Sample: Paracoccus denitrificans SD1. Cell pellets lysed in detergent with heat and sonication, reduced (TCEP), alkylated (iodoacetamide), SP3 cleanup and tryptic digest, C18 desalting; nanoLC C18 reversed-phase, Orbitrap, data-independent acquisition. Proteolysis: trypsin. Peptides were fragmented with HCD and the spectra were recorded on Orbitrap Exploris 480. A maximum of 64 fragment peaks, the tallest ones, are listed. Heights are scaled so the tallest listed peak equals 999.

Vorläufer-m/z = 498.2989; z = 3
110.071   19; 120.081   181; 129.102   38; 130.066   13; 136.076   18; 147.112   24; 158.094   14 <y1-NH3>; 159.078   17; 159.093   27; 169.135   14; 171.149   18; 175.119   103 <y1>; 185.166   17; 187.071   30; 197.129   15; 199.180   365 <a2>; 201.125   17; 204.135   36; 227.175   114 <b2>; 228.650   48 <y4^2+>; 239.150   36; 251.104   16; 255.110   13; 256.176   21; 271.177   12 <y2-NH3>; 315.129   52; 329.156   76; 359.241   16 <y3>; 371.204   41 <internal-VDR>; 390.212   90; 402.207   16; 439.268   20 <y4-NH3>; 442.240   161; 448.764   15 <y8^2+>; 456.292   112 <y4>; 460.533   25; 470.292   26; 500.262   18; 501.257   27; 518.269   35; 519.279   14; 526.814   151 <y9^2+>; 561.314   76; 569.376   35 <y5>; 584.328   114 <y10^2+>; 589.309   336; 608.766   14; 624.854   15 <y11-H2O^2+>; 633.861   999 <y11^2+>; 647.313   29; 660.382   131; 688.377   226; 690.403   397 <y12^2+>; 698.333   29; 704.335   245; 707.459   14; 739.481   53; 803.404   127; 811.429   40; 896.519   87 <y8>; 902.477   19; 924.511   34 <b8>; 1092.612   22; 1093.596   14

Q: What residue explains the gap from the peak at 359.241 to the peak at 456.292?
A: Gap 97.051: proline (P), residue mass 97.053.

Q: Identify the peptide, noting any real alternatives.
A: LLVDRPTELPALR (almost certain, 99%)
Likely interfering peptide: RGDIFVVGEQWGK (3+, m/z 497.60): y1 147.112, y2 204.135, b3 329.156, y3 390.212, b4 442.240, y4 518.269, b5 589.309, y5 647.313, b6 688.377, y6 704.335, y7 803.404, y8 902.477